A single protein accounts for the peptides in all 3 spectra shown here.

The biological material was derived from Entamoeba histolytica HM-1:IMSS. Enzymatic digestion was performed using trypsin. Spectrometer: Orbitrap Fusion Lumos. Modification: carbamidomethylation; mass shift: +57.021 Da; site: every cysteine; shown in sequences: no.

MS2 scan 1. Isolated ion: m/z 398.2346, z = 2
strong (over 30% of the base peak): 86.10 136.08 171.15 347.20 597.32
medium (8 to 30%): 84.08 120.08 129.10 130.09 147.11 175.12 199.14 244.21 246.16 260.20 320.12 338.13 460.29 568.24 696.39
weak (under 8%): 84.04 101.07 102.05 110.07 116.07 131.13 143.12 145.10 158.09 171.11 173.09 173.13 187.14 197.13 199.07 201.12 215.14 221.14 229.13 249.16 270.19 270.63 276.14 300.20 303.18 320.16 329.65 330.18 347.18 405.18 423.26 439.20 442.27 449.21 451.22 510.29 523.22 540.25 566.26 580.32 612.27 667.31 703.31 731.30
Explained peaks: 147.11 = y1, 260.20 = y2, 423.26 = y3, 510.29 = y4, 597.32 = y5, 696.39 = y6, 199.14 = b2, 129.10 = y1-H2O, 130.09 = y1-NH3, 171.15 = a2, 320.12 = internal SSY-H2O, 338.13 = internal SSY, 451.22 = internal SSYI, 84.08 = K-NH3 immonium, 86.10 = L/I immonium, 136.08 = Y immonium
Proposed sequence: VVSSYIK - 99%
Further peaks fit a co-eluting peptide: M[Oxidation]KEYYITAR (3+, m/z 397.53): 175.12 = y1, 246.16 = y2, 276.14 = b2, 347.20 = y3, 405.18 = b3, 460.29 = y4, 568.24 = b4, 731.30 = b5

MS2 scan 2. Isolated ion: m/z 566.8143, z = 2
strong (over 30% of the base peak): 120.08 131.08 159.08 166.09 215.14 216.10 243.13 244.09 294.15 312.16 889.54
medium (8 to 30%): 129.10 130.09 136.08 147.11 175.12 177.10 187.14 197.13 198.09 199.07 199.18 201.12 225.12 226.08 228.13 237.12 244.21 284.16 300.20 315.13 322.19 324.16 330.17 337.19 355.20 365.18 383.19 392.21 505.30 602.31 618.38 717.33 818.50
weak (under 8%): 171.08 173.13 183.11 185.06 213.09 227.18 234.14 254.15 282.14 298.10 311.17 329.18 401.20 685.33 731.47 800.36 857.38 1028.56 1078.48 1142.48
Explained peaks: 147.11 = y1, 234.14 = y2, 392.21 = y4, 505.30 = y5, 618.38 = y6, 731.47 = y7, 818.50 = y8, 889.54 = y9, 244.09 = b2, 315.13 = b3, 129.10 = y1-H2O, 130.09 = y1-NH3, 226.08 = b2-H2O, 298.10 = b3-NH3, 216.10 = a2, 401.20 = internal EASI
Proposed sequence: NEASIILGTSK - 99%

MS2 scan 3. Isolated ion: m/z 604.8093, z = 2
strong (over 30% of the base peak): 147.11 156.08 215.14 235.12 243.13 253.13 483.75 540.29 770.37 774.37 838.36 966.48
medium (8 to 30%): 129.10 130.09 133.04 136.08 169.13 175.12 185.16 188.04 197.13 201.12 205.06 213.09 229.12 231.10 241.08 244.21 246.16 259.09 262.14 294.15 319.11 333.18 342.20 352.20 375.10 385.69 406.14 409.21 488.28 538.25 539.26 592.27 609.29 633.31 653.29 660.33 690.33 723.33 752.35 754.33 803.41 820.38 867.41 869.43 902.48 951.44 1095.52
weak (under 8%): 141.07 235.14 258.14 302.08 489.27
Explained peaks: 147.11 = y1, 294.15 = y2, 653.29 = y5, 754.33 = y6, 867.41 = y7, 966.48 = y8, 483.75 = y8^2, 1095.52 = y9, 243.13 = b2, 342.20 = b3, 129.10 = y1-H2O, 130.09 = y1-NH3, 690.33 = y6-CH4SO, 803.41 = y7-CH4SO, 902.48 = y8-CH4SO, 539.26 = y9-H2O^2, 215.14 = a2
Proposed sequence: IEVITTEEM[Oxidation]K - 99%
Further peaks fit a co-eluting peptide: EEIDNAEFDK (2+, m/z 605.27): 259.09 = b2, 262.14 = y2, 409.21 = y3, 538.25 = y4, 609.29 = y5, 723.33 = y6, 838.36 = y7, 951.44 = y8

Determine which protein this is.
Serine-threonine-isoleucine rich protein (EHI_098510, C4LXD1).